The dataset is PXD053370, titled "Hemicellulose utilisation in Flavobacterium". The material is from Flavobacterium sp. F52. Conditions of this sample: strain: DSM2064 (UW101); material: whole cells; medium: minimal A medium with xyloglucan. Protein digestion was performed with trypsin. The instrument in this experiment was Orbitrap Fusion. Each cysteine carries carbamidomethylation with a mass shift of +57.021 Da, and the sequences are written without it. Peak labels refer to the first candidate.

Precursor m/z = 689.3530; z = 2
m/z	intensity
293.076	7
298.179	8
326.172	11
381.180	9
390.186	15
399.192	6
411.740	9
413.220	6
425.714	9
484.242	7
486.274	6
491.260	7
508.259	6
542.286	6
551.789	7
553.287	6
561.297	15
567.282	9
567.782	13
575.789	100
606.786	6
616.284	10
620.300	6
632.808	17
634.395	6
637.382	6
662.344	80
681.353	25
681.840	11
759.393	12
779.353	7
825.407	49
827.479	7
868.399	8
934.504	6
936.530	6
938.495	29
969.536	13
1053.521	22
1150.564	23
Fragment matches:
| m/z | ion |
|---|---|
| 326.172 | int(PDL) |
| 553.287 | b5 |
| 561.297 | y5 |
| 567.282 | y10-NH3^2 |
| 575.789 | y10^2 |
| 632.808 | y11^2 |
| 662.344 | y6 |
| 825.407 | y7 |
| 938.495 | y8 |
| 1053.521 | y9 |
| 1150.564 | y10 |
Proposed peptide: INPDLYTSGLER [0.99]
PTMs: none
Chemical formula: C60H96N16O21
Precursor mass error: -1.6 ppm
Bond coverage: 7 of 11
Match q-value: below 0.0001
Order not fixed by the main ion series: S8-R12